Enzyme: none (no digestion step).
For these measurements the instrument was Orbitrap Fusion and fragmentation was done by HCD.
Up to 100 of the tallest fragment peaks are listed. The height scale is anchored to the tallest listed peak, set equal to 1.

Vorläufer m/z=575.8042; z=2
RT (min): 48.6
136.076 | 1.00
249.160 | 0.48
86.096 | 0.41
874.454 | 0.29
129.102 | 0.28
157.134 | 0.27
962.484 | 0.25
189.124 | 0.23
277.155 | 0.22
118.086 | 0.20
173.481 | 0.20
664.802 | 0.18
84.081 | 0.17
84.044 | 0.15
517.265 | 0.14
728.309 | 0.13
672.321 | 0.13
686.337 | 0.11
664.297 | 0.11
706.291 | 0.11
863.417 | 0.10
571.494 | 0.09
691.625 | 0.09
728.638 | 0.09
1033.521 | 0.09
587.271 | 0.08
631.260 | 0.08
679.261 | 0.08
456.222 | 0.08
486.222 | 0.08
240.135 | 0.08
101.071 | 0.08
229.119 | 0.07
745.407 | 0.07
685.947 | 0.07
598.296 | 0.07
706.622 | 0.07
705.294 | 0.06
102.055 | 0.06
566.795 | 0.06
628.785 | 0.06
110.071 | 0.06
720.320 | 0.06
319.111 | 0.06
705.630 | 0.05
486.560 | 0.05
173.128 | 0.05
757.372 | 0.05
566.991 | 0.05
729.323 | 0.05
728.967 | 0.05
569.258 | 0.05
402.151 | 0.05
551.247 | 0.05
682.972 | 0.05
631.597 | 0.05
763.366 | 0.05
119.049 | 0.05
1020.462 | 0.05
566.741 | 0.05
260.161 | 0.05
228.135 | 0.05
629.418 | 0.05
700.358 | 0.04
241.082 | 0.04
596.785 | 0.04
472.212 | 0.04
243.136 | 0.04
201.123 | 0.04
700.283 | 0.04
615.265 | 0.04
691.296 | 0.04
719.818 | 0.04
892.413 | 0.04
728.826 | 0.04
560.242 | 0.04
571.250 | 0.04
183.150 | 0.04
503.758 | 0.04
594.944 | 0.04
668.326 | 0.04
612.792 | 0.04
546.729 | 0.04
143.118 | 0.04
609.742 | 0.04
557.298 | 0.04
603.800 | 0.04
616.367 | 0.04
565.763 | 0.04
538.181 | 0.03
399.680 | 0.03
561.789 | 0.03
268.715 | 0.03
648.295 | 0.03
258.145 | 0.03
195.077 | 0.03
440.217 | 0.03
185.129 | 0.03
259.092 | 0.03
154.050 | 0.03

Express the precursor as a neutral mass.
1149.594 Da. Working: subtract the proton mass 1.00728 from the m/z, then multiply by 2.

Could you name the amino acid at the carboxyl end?
Valine [V].

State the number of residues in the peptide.
10 residues in total.

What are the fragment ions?
y1 +V 118.086
y2 +A 189.124
y6 616.367
y7 +E 745.407
y8 +E 874.454
b2 +YL 277.155
b7 863.417
b8 +V 962.484
b9 +A 1033.521
b9++ 517.265
a2 249.160
parent-H2O++ 566.795
Imm-E-H2O 84.044
Imm-K-NH3 84.081
Imm-L/I 86.096
Imm-E 102.055
Imm-Y 136.076

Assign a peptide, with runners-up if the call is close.
YLEEEKAVAV
Reliability: 0.95
Other contenders: -

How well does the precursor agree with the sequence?
+1.8 ppm, based on a calculated m/z of 575.8032.

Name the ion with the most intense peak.
The ion at m/z 136.076 is Imm-Y, corresponding to the immonium ion of tyrosine.